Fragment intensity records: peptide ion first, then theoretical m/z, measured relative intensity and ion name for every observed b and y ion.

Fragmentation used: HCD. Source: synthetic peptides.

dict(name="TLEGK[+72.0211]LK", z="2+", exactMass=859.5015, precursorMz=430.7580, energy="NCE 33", mass_to_charge=[646.377, 517.334, 215.139, 147.113, 260.197, 759.461, 460.313, 380.234], I=[100.0, 43.2, 42.5, 25.1, 22.9, 13.3, 8.3, 1.1], label=["y5", "y4", "b2", "y1", "y2", "y6", "y3", "y6++"])

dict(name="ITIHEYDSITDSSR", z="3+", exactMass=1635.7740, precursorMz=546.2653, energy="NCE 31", mass_to_charge=[565.258, 349.183, 464.210, 175.119, 959.447, 594.325, 283.132, 215.139, 872.415, 678.342, 465.282, 765.374, 655.286, 262.151, 480.227, 1043.464, 757.388, 762.352, 522.236, 880.401, 587.293, 383.190, 1172.507, 339.674, 436.711, 1072.531, 379.198, 297.666, 1309.566, 711.828], I=[100.0, 39.7, 36.0, 25.0, 22.4, 12.5, 8.4, 8.1, 7.8, 7.1, 6.1, 5.4, 5.1, 4.5, 4.3, 2.9, 2.8, 2.5, 1.6, 1.2, 1.1, 1.0, 1.0, 0.9, 0.7, 0.6, 0.4, 0.4, 0.2, 0.1], label=["y5", "y3", "y4", "y1", "b8", "b5", "y5++", "b2", "b7", "y6", "b4", "y7", "y11++", "y2", "b8++", "y9", "b6", "y13++", "y9++", "y8", "b10++", "y7++", "y10", "y6++", "b7++", "b9", "b6++", "b5++", "y11", "y12++"])

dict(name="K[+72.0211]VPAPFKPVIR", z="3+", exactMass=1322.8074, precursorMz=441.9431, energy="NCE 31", mass_to_charge=[428.774, 484.324, 175.119, 512.819, 856.540, 464.292, 612.419, 242.666, 300.192, 759.488, 468.282, 288.203, 565.334, 380.247, 562.353, 420.753, 387.271, 283.171, 306.713, 397.245, 927.577, 234.644], I=[100.0, 50.8, 33.9, 29.8, 23.3, 14.5, 12.8, 12.6, 10.8, 9.8, 4.9, 4.4, 3.8, 3.4, 3.3, 1.8, 1.4, 0.9, 0.9, 0.8, 0.6, 0.6], label=["y7++", "y4", "y1", "y9++", "y7", "y8++", "y5", "y4++", "b2", "y6", "b4", "y2", "b5", "y6++", "y10++", "b7++", "y3", "b5++", "y5++", "b3", "y8", "b4++"])

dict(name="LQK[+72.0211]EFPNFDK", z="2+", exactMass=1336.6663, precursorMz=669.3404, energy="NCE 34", mass_to_charge=[620.304, 1096.531, 767.372, 147.113, 242.150, 896.415, 442.266, 409.208, 262.140, 523.251], I=[100.0, 52.9, 51.3, 45.3, 38.1, 30.5, 22.5, 19.3, 16.5, 10.6], label=["y5", "y8", "y6", "y1", "b2", "y7", "b3", "y3", "y2", "y4"])

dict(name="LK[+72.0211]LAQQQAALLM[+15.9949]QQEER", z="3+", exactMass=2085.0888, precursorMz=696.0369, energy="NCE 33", mass_to_charge=[477.274, 314.207, 441.756, 836.357, 175.119, 626.387, 498.329, 689.321, 949.441, 377.727, 561.263, 427.292, 1062.525, 1133.562, 304.162, 754.446, 1204.599, 1024.579, 475.224, 433.204, 313.697, 882.504, 512.793, 953.541], I=[100.0, 92.0, 89.3, 77.5, 75.5, 63.1, 61.3, 59.0, 58.9, 57.3, 55.3, 47.4, 41.9, 41.2, 37.6, 37.3, 36.6, 32.8, 32.2, 24.6, 22.5, 17.6, 15.6, 10.0], label=["b8++", "b2", "b7++", "y6", "y1", "b5", "b4", "y5", "y7", "b6++", "y4", "b3", "y8", "y9", "y2", "b6", "y10", "b9", "y7++", "y3", "b5++", "b7", "b9++", "b8"])